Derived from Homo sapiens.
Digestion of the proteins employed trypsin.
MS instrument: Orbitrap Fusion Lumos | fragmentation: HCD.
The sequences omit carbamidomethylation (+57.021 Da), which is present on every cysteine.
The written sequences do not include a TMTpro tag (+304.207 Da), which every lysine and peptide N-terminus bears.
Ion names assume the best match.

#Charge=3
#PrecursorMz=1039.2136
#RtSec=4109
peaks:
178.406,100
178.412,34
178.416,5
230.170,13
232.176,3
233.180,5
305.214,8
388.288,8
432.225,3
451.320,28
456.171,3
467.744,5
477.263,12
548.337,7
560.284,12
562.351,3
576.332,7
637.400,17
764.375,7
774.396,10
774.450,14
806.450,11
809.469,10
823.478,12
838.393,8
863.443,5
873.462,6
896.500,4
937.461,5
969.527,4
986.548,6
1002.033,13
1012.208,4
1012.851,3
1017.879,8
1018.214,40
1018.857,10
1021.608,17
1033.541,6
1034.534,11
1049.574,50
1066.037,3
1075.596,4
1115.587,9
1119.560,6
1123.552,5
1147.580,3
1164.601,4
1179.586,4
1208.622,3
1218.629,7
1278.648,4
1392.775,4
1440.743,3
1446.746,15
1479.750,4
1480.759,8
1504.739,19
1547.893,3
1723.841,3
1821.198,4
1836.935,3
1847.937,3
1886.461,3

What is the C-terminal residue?
Residue: lysine (K).

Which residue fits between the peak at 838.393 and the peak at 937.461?
The interval measures 99.068 and matches valine (V), residue mass 99.068.

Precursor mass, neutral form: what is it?
Take the m/z, subtract 1.00728, multiply what remains by 3, and you get 3114.619 Da.

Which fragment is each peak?
whole tag 305.21 | y1 451.32 | internal-PEND 456.17 | b2 477.26 | a3 548.34 | b3 576.33 | y2 637.40 | b5-CH4SO 774.40 | b9++ 806.45 | y3 823.48 | b5 838.39 | b6-CH4SO 873.46 | b6 937.46 | b7-CH4SO 986.55 | prec-CH4SO+++ 1017.88 | y11++ 1033.54 | y5 1049.57 | b8-CH4SO 1115.59 | y6-NH3 1147.58 | y6 1164.60 | b8 1179.59 | y7 1278.65 | y9 1504.74 | b9-CH4SO 1547.89

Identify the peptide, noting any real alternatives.
GDVM[+15.9949]DVIEKPENDPEWWK
Conf.: 99%
Alternative assignments: none

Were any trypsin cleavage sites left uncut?
None.

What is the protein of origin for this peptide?
SH2/SH3 adapter protein NCK1 (NCK1, P16333), residues 214 to 231.